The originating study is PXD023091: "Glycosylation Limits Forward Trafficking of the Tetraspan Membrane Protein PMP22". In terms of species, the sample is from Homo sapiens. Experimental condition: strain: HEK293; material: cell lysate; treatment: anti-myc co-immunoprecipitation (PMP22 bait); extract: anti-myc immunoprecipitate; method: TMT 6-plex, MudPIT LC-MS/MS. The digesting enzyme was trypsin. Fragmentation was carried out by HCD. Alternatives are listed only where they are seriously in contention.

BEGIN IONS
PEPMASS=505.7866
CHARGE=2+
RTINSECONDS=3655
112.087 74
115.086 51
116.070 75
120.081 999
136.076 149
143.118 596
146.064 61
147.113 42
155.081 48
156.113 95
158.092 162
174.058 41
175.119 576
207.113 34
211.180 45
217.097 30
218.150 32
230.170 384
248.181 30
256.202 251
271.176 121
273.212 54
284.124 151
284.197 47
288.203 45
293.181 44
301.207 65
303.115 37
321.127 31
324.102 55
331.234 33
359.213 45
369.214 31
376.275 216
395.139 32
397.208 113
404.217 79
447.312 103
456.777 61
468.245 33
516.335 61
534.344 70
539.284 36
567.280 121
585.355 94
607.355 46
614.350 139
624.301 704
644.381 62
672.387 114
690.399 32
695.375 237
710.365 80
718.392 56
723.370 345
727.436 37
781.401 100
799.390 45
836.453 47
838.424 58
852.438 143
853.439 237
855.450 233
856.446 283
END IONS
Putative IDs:
1) [+229.1629]-ACYGVLR | 98%
Modified residues: a TMT 6/10/11-plex tag on the N-terminus
Chemical formula: C42[13C]4H76N11[15N]O11S
Calculated mass: 1009.5582 Da
Mass error: +0.5 ppm
Explained intensity: 40%
Backbone bonds with an ion: 6 of 6
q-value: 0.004
Protein: Small ribosomal subunit protein uS3 (RPS3, P23396)
Organism: Homo sapiens
Residues whose order the peaks leave open: none
Peaks accounted for:
immonium R-NH3: 112.087
immonium Y: 136.076
y1-NH3: 158.092
y1: 175.119
tag ion: 230.170
y2-NH3: 271.176
a1: 273.212
y2: 288.203
b1: 301.207
CYG internal: 324.102
b2: 404.217
a3: 539.284
b3: 567.280
y5: 607.355
b4: 624.301
a5: 695.375
y6: 710.365
b5: 723.370
b6: 836.453